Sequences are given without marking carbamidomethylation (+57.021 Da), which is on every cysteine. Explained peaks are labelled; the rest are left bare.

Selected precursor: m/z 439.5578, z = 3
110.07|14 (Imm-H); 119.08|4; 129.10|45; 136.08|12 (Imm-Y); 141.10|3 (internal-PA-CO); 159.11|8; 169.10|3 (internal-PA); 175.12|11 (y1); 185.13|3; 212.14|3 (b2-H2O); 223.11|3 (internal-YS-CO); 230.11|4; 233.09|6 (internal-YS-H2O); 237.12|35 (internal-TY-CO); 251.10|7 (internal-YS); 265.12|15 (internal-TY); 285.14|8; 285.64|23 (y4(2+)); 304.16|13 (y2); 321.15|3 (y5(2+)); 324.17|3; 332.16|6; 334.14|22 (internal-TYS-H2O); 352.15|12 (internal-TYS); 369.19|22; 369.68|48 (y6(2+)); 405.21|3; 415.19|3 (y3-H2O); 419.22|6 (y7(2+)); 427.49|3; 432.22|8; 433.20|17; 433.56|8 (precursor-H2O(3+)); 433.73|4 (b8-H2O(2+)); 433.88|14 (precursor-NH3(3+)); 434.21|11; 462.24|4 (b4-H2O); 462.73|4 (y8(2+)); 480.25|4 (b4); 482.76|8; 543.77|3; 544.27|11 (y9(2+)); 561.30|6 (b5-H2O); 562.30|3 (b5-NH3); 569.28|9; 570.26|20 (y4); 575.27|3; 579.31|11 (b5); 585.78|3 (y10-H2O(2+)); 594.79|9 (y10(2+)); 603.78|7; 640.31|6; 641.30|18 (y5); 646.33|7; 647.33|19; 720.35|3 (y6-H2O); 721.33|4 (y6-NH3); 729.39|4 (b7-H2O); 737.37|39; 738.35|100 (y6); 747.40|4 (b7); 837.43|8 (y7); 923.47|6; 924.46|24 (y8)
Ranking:
#1 KTYSVPAHQ(+0.98)ER, 99%
Molecular formula: C57H89N17O19; Monoisotopic mass: 1315.6521 Da; Precursor error: -0.4 ppm; Matched intensity: 67%; Bond coverage: 9 of 10; Protein: Holocytochrome c-type synthase (HCCS, P53701); Taxon: Homo sapiens; Neutral mass: 1315.652 Da

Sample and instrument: Sample origin: Homo sapiens. The digestion used trypsin. Ions fragmented via HCD.